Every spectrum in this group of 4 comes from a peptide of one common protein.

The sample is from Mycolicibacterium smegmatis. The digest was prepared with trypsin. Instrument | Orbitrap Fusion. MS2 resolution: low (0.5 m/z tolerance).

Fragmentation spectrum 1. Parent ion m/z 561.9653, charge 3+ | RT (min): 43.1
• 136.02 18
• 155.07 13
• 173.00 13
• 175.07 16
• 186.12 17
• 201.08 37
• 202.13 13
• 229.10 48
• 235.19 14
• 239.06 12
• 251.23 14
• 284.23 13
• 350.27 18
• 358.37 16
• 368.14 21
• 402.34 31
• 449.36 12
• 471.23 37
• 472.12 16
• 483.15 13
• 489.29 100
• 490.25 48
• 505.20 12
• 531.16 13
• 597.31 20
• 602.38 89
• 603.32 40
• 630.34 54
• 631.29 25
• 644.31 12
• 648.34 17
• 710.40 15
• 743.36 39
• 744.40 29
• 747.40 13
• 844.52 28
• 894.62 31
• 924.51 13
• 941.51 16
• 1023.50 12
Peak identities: imm(Y) at 136.02, y1 at 175.07, a2 at 235.19, b4 2+ at 251.23, y3 at 402.34, b8 2+ at 449.36, y9 2+ at 471.23, b4-H2O at 483.15, y4 at 489.29, y5 at 602.38, y5 M+1 at 603.32, b5 at 630.34, b5 M+1 at 631.29, b6 at 743.36, y8 at 844.52, y9-NH3 at 924.51, y9 at 941.51
Suggested sequence: VYTHEIPGGQLSNLR (0.99)

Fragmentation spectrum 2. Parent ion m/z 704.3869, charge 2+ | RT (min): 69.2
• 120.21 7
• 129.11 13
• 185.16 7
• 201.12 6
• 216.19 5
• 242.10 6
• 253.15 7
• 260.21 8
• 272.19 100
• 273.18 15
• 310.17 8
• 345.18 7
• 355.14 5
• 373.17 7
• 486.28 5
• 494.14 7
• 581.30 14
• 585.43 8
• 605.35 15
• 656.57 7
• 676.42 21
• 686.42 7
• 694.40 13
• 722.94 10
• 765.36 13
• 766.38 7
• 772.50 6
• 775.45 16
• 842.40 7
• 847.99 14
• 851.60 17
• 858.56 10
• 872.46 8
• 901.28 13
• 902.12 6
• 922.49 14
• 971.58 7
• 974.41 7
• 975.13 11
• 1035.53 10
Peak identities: b2-H2O at 185.16, b3-H2O at 242.10, b3 at 260.21, b4-H2O at 355.14, b4 at 373.17, b5 at 486.28, y5 at 605.35, y6 at 676.42, y7 at 775.45, a9 at 872.46, y8 at 922.49, y9 at 1035.53
Suggested sequence: TTGLLM(ox)VAPYVAR (0.99)

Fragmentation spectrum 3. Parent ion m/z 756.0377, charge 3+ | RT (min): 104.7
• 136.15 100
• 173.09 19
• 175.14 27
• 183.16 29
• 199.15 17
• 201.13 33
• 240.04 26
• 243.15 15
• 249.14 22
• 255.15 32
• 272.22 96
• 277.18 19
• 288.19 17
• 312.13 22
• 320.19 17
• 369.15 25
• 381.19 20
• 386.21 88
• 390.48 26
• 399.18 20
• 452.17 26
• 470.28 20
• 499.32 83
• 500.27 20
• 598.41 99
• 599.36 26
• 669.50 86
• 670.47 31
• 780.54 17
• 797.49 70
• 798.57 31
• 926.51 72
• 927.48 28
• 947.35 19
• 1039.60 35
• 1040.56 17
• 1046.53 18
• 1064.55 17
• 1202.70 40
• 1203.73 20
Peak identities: imm(Y) at 136.15, a2 at 173.09, y1 at 175.14, b2-H2O at 183.16, b2 at 201.13, y2-NH3 at 255.15, y2 at 272.22, b3-H2O at 312.13, y3-NH3 at 369.15, y3 at 386.21, b4-H2O at 399.18, b5-H2O at 470.28, y4 at 499.32, y4 M+1 at 500.27, y5 at 598.41, y5 M+1 at 599.36, y6 at 669.50, y6 M+1 at 670.47, y7-NH3 at 780.54, y7 at 797.49, y7 M+1 at 798.57, y8 at 926.51, y8 M+1 at 927.48, b10-H2O at 947.35, y9 at 1039.60, y9 M+1 at 1040.56, b20 2+ at 1046.53, b11 at 1064.55, y10 at 1202.70, y10 M+1 at 1203.73
Suggested sequence: EAESAFGDASVYLEQAVLNPR (0.99)

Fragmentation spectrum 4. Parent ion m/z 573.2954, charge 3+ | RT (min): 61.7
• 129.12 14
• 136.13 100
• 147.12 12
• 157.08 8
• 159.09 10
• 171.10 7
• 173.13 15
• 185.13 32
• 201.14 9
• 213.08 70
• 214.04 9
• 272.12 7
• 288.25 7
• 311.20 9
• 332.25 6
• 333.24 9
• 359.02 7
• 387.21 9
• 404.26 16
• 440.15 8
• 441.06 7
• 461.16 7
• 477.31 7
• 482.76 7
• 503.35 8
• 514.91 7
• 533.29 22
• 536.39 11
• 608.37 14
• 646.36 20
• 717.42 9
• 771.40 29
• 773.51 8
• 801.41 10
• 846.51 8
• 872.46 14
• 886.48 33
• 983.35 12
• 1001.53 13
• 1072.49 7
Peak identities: y1-H2O at 157.08, a2 at 173.13, b2 at 201.14, a3 at 288.25, y3 at 333.24, y4-NH3 at 387.21, y4 at 404.26, y5 at 533.29, y6 at 646.36, y7 at 717.42, a7 at 773.51, b7 at 801.41, y8 at 846.51, b8 at 872.46, b9 at 1001.53, b10 at 1072.49
Suggested sequence: VTDRESLAEAIEAASR (0.99)

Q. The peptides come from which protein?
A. Pyruvate carboxylase (pca, I7G857).

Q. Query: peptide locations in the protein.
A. VTDRESLAEAIEAASR (171-186), EAESAFGDASVYLEQAVLNPR (187-207), TTGLLMVAPYVAR (545-557), VYTHEIPGGQLSNLR (820-834).

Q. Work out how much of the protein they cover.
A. Together they cover 65 out of 1127 residues (6%).